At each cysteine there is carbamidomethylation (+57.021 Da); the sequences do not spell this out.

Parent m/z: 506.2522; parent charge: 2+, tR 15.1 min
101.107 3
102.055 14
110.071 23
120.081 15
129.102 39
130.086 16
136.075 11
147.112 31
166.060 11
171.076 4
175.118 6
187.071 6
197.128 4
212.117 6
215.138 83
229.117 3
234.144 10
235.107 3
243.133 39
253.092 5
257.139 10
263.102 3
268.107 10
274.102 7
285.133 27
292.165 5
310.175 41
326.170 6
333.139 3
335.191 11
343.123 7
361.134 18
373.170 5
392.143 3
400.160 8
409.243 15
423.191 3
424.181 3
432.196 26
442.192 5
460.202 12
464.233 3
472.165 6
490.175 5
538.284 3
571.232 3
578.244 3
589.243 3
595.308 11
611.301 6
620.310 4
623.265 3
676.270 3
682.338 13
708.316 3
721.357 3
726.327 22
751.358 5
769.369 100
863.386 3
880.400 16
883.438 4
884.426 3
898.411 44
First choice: IESSGEVYK
Match confidence: near certain
Mods: none
Monoisotopic mass: 1010.4920 Da
Error: -2.2 ppm
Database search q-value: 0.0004
From protein: Prefoldin subunit 6-like (LOC116308233, A0A6P8J478)
Measured neutral mass: 1010.490 Da
Residues whose order the peaks leave open: none
Annotation:
- 147.112: y_1
- 310.175: y_2
- 409.243: y_3
- 538.284: y_4
- 595.308: y_5
- 682.338: y_6
- 769.369: y_7
- 898.411: y_8
- 243.133: b_2
- 129.102: y_1-H2O
- 130.086: y_1-NH3
- 292.165: y_2-H2O
- 751.358: y_7-H2O
- 880.400: y_8-H2O
- 215.138: a_2
- 187.071: int GE
- 229.117: int EV
- 274.102: int SGE
- 361.134: int ESSG
- 373.170: int SGEV
- 101.107: immonium K
- 102.055: immonium E
- 136.075: immonium Y

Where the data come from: organism=Actinia fragacea. Experimental condition: extract: SDT buffer protein extract, trypsin digest. Enzymatic digestion was performed using trypsin. Spectra from Q Exactive HF, fragmentation method HCD.